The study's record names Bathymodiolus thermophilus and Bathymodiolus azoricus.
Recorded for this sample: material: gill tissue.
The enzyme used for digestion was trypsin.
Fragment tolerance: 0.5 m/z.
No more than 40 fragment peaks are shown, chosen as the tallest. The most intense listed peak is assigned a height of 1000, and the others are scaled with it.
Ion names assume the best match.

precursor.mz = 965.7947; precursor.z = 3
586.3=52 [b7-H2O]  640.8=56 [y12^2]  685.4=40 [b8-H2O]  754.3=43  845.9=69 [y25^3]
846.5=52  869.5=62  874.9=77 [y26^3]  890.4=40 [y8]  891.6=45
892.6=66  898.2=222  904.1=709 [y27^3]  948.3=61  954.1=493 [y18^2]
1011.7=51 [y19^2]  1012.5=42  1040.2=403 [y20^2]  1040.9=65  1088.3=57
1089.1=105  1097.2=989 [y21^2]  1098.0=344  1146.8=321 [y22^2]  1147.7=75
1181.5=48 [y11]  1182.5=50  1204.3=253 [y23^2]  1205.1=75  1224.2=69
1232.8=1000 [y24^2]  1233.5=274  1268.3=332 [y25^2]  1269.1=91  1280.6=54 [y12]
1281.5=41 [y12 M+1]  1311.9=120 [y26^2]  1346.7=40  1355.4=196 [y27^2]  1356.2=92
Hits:
- SVSSAGDVNGDGLDDLIVGAYHAESYVGK (confidence 99%)
Chemical formula: C124H191N33O47
Monoisotopic mass: 2894.3570 Da
Bond coverage: 13 of 28
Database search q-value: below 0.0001
Precursor neutral mass: 2894.362 Da
Order not fixed by the main ion series: S1-V2, G12-I17, G19-Y21, H22-K29